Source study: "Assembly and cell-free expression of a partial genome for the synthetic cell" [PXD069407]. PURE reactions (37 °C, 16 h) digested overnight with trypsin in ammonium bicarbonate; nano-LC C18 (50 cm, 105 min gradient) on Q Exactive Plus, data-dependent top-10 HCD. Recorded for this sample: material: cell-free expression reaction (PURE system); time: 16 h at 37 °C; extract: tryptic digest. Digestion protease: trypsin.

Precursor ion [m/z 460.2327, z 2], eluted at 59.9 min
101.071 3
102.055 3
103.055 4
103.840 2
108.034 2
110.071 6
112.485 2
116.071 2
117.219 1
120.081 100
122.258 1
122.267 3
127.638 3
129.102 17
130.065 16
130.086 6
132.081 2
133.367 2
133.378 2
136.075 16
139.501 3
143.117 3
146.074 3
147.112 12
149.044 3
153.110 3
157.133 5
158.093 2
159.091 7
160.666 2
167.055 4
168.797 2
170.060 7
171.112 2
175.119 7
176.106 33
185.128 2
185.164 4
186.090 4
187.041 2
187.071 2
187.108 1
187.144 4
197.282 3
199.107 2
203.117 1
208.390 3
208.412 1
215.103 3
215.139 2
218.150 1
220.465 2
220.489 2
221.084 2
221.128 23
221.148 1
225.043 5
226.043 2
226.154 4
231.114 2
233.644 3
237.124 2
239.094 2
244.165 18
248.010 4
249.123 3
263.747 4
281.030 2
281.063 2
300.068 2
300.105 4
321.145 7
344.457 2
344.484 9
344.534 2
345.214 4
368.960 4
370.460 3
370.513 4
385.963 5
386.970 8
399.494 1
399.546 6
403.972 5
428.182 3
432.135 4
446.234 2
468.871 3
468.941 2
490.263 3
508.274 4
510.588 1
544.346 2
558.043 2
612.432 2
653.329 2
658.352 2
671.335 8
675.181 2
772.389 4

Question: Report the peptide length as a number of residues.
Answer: Peptide length = 7 residues.

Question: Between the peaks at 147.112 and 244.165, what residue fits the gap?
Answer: The two peaks differ by 97.053; this matches proline (P), residue mass 97.053.

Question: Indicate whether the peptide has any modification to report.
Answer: No, none to report.

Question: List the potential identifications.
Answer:
1. FTYYTPK - high

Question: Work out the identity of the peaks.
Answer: 120.081: immonium F | 129.102: y1-H2O+ | 130.086: y1-NH3+ | 136.075: immonium Y | 147.112: y1+ | 221.128: a2+ | 226.154: y2-H2O+ | 231.114: b2-H2O+ | 244.165: y2+ | 249.123: b2+ | 345.214: y3+ | 428.182: internal TYY | 490.263: y4-H2O+ | 508.274: y4+ | 653.329: y5-H2O+ | 671.335: y5+ | 772.389: y6+

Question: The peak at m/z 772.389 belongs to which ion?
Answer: The identity of the m/z 772.389 peak is y6+: the last 6 residues (TYYTPK), charge 1+.

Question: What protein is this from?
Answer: Glycerol-3-phosphate acyltransferase (plsB, P58130, Escherichia coli), residues 92 to 98.